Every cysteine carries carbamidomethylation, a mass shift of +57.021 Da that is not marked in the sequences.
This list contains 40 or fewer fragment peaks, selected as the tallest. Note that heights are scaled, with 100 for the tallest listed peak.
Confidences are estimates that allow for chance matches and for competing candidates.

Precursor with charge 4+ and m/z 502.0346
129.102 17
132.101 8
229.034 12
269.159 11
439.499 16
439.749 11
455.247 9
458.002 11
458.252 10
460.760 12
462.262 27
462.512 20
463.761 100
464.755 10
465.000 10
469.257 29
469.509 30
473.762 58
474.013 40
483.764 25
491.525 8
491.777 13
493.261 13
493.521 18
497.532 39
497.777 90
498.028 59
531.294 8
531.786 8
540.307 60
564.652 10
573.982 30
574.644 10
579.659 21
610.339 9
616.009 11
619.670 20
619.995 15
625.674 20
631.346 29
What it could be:
1. KRRQLEDERRQLQHL [low]
Precursor neutral mass: 2004.109 Da
Peak annotations:
129.102 17 unassigned
132.101 8 y1
229.034 12 unassigned
269.159 11 y2
439.499 16 unassigned
439.749 11 unassigned
455.247 9 b7-NH3^2
458.002 11 unassigned
458.252 10 unassigned
460.760 12 unassigned
462.262 27 unassigned
462.512 20 unassigned
463.761 100 b7^2
464.755 10 unassigned
465.000 10 unassigned
469.257 29 unassigned
469.509 30 unassigned
473.762 58 unassigned
474.013 40 unassigned
483.764 25 unassigned
491.525 8 unassigned
491.777 13 unassigned
493.261 13 unassigned
493.521 18 unassigned
497.532 39 prec-H2O^4
497.777 90 prec-NH3^4
498.028 59 prec-NH3^4 13C
531.294 8 unassigned
531.786 8 unassigned
540.307 60 y8^2
564.652 10 unassigned
573.982 30 unassigned
574.644 10 unassigned
579.659 21 b13^3
610.339 9 unassigned
616.009 11 unassigned
619.670 20 unassigned
619.995 15 unassigned
625.674 20 unassigned
631.346 29 unassigned

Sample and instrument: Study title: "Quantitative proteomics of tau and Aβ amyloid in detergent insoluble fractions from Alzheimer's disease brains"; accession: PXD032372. Taxonomy: Homo sapiens. Digestion protease: Lys-N. These are HCD spectra acquired on Orbitrap Eclipse.